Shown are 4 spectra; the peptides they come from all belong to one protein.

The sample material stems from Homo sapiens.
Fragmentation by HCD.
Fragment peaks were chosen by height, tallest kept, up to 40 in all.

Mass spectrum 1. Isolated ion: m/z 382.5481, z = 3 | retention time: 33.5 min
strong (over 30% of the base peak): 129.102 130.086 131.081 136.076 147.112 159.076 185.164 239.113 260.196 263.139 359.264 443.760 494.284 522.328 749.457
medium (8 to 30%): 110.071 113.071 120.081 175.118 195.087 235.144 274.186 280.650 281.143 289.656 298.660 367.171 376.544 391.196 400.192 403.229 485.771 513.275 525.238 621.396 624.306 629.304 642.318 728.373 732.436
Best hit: GTTHQVYVLK, probability 99%
Interpreted peaks: H immonium = 110.071, y1-H2O = 129.102, y1-NH3 = 130.086, a2 = 131.081, Y immonium = 136.076, y1 = 147.112, b2 = 159.076, internal VY-CO = 235.144, internal TH = 239.113, y2 = 260.196, internal VY = 263.139, y3 = 359.264, internal THQ = 367.171, prec-H2O^3 = 376.544, internal QVY = 391.196, y7^2 = 443.760, y8-NH3^2 = 485.771, y8^2 = 494.284, y4 = 522.328, b5 = 525.238, y5 = 621.396, b6 = 624.306, y6 = 749.457

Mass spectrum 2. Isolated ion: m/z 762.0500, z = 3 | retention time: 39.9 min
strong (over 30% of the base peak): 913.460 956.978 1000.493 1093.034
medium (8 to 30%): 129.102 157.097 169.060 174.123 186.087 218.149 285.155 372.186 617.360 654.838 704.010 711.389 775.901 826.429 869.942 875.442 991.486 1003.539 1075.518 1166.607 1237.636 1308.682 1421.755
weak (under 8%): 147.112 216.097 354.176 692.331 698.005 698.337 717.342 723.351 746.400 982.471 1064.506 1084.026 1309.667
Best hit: VGQSSSSTELAAYKEEANTIAK, probability 99%
Interpreted peaks: a2 = 129.102, y1 = 147.112, b2 = 157.097, internal GQ = 186.087, internal QS = 216.097, y2 = 218.149, b3 = 285.155, b4-H2O = 354.176, b4 = 372.186, y6 = 617.360, y12^2 = 654.838, y13^2 = 711.389, y7 = 746.400, y14^2 = 775.901, y15^2 = 826.429, y16^2 = 869.942, y8 = 875.442, y17^2 = 913.460, y18^2 = 956.978, y19-H2O^2 = 991.486, y19^2 = 1000.493, y9 = 1003.539, y20^2 = 1064.506, y21-H2O^2 = 1084.026, y21^2 = 1093.034, y10 = 1166.607, y11 = 1237.636, y12 = 1308.682, y13 = 1421.755

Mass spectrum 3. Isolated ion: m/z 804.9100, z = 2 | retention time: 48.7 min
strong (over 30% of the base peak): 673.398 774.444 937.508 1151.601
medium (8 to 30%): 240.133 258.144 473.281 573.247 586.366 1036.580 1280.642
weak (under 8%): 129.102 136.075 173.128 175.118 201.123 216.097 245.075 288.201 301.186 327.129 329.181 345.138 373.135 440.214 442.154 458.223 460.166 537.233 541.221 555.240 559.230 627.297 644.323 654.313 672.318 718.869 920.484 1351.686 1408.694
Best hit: LSGAEDVYTSLGQLR, probability 99%
Interpreted peaks: Y immonium = 136.075, a2 = 173.128, y1 = 175.118, b2 = 201.123, internal SGA = 216.097, b3-H2O = 240.133, internal ED = 245.075, b3 = 258.144, y2 = 288.201, a4 = 301.186, b4 = 329.181, internal SGAE = 345.138, internal GAED = 373.135, b5-H2O = 440.214, b5 = 458.223, y4 = 473.281, b6-H2O = 555.240, b6 = 573.247, y5 = 586.366, a7 = 644.323, b7-H2O = 654.313, b7 = 672.318, y6 = 673.398, y7 = 774.444, y8-NH3 = 920.484, y8 = 937.508, y9 = 1036.580, y10 = 1151.601, y11 = 1280.642, y12 = 1351.686, y13 = 1408.694

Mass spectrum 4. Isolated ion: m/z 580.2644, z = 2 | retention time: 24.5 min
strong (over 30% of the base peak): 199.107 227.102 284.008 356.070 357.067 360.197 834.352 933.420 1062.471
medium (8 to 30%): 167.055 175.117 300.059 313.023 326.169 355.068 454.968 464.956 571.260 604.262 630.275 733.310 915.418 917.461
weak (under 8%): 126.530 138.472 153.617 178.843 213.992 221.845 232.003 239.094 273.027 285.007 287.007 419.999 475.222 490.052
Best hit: PEVTEEDQGR, probability 99%
Interpreted peaks: y1 = 175.117, a2 = 199.107, b2 = 227.102, b3 = 326.169, y3 = 360.197, y4 = 475.222, prec-H2O^2 = 571.260, y5 = 604.262, y6 = 733.310, y7 = 834.352, y8-H2O = 915.418, y8 = 933.420, y9 = 1062.471

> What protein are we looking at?
Carboxy-terminal domain RNA polymerase II polypeptide A small phosphatase 2 (CTDSP2, O14595).

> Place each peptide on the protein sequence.
VGQSSSSTELAAYKEEANTIAK (50-71), PEVTEEDQGR (92-101), GTTHQVYVLK (133-142), LSGAEDVYTSLGQLR (255-269).

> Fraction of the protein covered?
They cover 57 of 271 residues (21%).